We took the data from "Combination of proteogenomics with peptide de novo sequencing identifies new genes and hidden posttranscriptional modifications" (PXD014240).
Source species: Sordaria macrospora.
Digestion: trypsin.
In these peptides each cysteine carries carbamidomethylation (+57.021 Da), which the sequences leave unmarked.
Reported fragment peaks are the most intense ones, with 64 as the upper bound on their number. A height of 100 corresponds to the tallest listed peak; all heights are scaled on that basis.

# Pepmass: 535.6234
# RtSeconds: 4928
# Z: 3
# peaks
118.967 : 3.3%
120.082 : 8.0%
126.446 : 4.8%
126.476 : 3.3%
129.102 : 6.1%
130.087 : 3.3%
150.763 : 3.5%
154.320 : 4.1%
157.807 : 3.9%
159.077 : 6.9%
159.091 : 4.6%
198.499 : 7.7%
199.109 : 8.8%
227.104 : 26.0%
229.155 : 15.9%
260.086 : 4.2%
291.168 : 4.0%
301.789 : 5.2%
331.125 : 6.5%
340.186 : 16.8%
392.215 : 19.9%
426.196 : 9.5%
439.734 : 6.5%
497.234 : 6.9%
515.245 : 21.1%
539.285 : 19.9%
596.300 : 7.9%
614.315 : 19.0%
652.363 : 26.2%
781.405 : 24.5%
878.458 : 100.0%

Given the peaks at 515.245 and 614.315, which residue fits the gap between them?
The two peaks differ by 99.070; this matches valine (V), residue mass 99.068.

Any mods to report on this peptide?
Nope.

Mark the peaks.
immonium F = 120.082, y1-H2O = 129.102, y1-NH3 = 130.087, b2 = 159.077, PE-CO internal = 199.109, PE internal = 227.104, SGD internal = 260.086, y3 = 291.168, b4 = 331.125, LPE internal = 340.186, y4 = 392.215, b5-H2O = 426.196, y8^2 = 439.734, b6-H2O = 497.234, b6 = 515.245, y5 = 539.285, b7-H2O = 596.300, b7 = 614.315, y6 = 652.363, y7 = 781.405, y8 = 878.458

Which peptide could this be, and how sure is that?
ASGDLAVLPELFTSGK
Probability: 99%

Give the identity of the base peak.
m/z 878.458 is assigned as y8, that is, the last 8 residues (PELFTSGK), charge 1+.

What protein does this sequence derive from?
Protein BCP1 (SMACR_04793, A0A8S9A6D5), residues 110 to 125.

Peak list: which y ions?
y3, y4, y5, y6, y7 and y8.

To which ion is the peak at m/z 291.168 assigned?
The ion observed at m/z 291.168 is y3. It represents the last 3 residues (SGK), charge 1+.